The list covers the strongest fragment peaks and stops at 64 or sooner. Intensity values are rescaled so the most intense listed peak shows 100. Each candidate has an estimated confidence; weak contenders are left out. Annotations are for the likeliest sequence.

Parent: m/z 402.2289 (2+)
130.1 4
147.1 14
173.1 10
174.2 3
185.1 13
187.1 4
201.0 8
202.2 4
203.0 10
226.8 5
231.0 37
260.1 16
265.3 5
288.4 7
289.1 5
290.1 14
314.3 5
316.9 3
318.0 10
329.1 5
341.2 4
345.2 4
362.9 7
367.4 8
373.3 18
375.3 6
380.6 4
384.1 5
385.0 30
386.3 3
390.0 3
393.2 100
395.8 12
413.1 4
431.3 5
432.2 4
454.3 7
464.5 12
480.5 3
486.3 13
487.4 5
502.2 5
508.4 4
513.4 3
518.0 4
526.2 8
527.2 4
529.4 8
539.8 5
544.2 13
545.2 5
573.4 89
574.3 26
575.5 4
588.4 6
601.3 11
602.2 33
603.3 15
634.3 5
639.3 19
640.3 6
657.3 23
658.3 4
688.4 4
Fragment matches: y1 +K 147.1, y2 +I 260.1, y3 +L 373.3, y4 +L 486.3, y5 +S 573.4, y6 +D 688.4, b2 +DD 231.0, b3 +S 318.0, b4 +L 431.3, b5 +L 544.2, b6 +I 657.3, y1-17 130.1, b4-18 413.1, b5-18 526.2, b6-18 639.3, a2 203.0, a3 290.1, precursor-18^2+ 393.2, y4 iso1 487.4, b5-18 iso1 527.2, b5 iso1 545.2, y5 iso1 574.3, b6-18 iso1 640.3, b6 iso1 658.3
Call: DDSLLIK
Reliability: almost certain
Modified residues: none; Calculated mass: 802.4436 Da; Share of listed intensity explained: 60%; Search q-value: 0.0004; Measured neutral mass: 802.443 Da; Order not fixed by the main ion series: none

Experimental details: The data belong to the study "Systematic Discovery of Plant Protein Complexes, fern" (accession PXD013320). Source organism: Ceratopteris richardii. Recorded for this sample: run type: fraction series; material: frond extract; extract: native extract, size exclusion chromatography. enzyme=trypsin. Run on Orbitrap Fusion. Expect fragment mass errors of up to 0.5 m/z.